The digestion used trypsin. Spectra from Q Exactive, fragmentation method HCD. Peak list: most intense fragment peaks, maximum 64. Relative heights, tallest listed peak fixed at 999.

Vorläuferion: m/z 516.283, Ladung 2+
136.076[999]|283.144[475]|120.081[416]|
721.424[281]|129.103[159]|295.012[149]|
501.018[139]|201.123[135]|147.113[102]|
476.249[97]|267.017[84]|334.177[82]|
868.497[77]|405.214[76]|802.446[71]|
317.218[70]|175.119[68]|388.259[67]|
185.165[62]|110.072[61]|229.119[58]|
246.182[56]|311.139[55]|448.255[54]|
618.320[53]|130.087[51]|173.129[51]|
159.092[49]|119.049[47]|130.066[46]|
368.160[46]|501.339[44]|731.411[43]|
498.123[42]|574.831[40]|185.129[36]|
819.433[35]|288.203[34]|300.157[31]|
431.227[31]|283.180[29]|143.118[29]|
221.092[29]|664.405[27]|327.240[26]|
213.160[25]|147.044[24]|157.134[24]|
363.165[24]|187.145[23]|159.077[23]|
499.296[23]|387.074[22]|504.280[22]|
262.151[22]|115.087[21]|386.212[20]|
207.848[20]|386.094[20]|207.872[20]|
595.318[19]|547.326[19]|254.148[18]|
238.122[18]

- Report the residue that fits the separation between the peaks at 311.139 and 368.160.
  The gap equals 57.021 and corresponds to glycine (G), which has a residue mass of 57.021.

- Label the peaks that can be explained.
  147.113 y(1), 246.182 y(2), 317.218 y(3), 388.259 y(4), 501.339 y(5), 664.405 y(6), 721.424 y(7), 868.497 y(8), 311.139 b(2), 368.160 b(3), 129.103 y(1)-H2O, 130.087 y(1)-NH3, 283.144 a(2), 157.134 LA-CO internal, 185.129 LA internal, 221.092 GY internal, 334.177 GYL internal, 405.214 GYLA internal, 120.081 imm. F, 136.076 imm. Y

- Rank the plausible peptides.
  YFGYLAAVK
Probability: 0.99

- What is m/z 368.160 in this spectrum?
  Peak at m/z 368.160, assigned b(3): the first 3 residues (YFG), charge 1+.

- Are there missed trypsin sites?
  No missed cleavages.